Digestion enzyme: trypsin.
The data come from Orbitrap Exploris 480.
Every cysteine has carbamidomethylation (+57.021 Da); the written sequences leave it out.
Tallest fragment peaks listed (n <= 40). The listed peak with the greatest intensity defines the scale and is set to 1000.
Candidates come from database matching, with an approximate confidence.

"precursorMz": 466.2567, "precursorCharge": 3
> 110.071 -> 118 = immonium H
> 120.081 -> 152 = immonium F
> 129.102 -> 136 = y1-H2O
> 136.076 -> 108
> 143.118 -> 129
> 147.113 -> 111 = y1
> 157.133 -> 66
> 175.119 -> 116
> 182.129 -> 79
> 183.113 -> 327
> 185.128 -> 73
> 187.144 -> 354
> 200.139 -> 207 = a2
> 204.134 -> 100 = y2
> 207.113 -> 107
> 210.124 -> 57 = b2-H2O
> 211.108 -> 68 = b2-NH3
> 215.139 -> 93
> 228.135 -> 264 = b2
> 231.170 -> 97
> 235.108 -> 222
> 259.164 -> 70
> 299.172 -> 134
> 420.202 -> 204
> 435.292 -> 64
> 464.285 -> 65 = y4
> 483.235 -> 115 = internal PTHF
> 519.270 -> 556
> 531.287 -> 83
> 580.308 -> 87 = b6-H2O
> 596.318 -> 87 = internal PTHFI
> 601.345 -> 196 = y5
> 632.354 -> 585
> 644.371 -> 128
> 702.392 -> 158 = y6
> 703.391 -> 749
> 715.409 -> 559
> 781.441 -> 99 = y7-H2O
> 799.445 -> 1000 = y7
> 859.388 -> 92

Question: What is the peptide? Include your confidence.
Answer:
* QVEAGLPTHFIGK (0.99)